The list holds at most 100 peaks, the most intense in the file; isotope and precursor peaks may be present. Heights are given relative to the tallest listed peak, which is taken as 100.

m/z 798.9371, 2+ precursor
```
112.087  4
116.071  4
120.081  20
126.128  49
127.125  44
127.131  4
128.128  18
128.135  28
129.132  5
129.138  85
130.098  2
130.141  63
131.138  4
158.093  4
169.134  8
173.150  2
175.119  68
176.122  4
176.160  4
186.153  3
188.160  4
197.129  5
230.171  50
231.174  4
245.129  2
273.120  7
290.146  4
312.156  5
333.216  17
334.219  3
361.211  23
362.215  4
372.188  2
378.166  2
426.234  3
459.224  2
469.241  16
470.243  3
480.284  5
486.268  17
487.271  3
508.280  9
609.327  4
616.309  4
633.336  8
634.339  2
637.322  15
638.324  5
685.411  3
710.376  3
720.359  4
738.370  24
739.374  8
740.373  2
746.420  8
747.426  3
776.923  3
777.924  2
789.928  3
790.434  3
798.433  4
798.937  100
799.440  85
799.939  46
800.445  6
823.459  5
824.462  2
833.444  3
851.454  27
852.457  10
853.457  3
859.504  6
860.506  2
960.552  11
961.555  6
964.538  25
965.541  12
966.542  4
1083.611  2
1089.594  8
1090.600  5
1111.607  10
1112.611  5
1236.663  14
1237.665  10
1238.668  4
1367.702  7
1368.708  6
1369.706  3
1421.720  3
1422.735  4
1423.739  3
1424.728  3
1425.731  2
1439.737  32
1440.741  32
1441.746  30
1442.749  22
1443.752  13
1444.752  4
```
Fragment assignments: 175.119 is y1 +R | 290.146 is y2 +D | 486.268 is y4 +PV | 633.336 is y5 +F | 746.420 is y6 +L | 859.504 is y7 +I | 960.552 is y8 +T | 1089.594 is y9 +E | 1236.663 is y10 +F | 361.211 is b1 +[+229.1629]-M | 508.280 is b2 +F | 637.322 is b3 +E | 738.370 is b4 +T | 851.454 is b5 +I | 964.538 is b6 +L | 1111.607 is b7 +F | 158.093 is y1-NH3 | 273.120 is y2-NH3 | 372.188 is y3-NH3 | 469.241 is y4-NH3 | 616.309 is y5-NH3 | 720.359 is b4-H2O | 833.444 is b5-H2O | 333.216 is a1 | 480.284 is a2 | 609.327 is a3 | 710.376 is a4 | 823.459 is a5 | 1083.611 is a7 | 789.928 is prec-H2O++ | 798.937 is prec++ | 169.134 is int(PV-CO) | 197.129 is int(PV) | 245.129 is int(FP) | 312.156 is int(PVD) | 378.166 is int(FET) | 459.224 is int(FPVD) | 112.087 is imm R-NH3 | 120.081 is imm F | 230.171 is whole tag | 126.128 is tag reporter | 127.125 is tag reporter | 127.131 is tag reporter | 128.128 is tag reporter | 128.135 is tag reporter | 129.132 is tag reporter | 129.138 is tag reporter | 130.141 is tag reporter | 131.138 is tag reporter | 176.122 is y1 iso1 | 231.174 is whole tag iso1 | 334.219 is a1 iso1 | 362.215 is b1 iso1 | 470.243 is y4-NH3 iso1 | 487.271 is y4 iso1 | 634.339 is y5 iso1 | 638.324 is b3 iso1 | 739.374 is b4 iso1 | 740.373 is b4 iso2 | 747.426 is y6 iso1 | 790.434 is prec-H2O++ iso1 | 799.440 is prec++ iso1 | 799.939 is prec++ iso2 | 800.445 is prec++ iso3 | 824.462 is a5 iso1 | 852.457 is b5 iso1 | 853.457 is b5 iso2 | 860.506 is y7 iso1 | 961.555 is y8 iso1 | 965.541 is b6 iso1 | 966.542 is b6 iso2 | 1090.600 is y9 iso1 | 1112.611 is b7 iso1 | 1237.665 is y10 iso1 | 1238.668 is y10 iso2
Proposed peptide: [+229.1629]-MFETILFPVDR
Confidence: 0.99
Formula: C72[13C]4H118N15[15N]O19S
Calculated monoisotopic mass: 1595.8584 Da
Precursor error: +0.8 ppm
Source protein: UspA domain-containing protein (Synpcc7942_1115, Q31P74)
Position in protein: 1-11
Order not shown by the fragments: P8-V9

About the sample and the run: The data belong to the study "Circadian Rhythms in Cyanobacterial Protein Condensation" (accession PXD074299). The sample was sourced from Synechococcus elongatus PCC 7942 = FACHB-805. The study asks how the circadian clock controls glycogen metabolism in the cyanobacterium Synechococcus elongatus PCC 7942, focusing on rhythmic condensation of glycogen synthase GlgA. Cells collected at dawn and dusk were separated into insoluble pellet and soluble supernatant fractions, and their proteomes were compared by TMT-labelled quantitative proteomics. Experimental condition: strain: PCC 7942; time: dawn; extract: soluble supernatant fraction. Digest: trypsin. The measurements used Orbitrap Fusion Lumos as the mass spectrometer and HCD for fragmentation.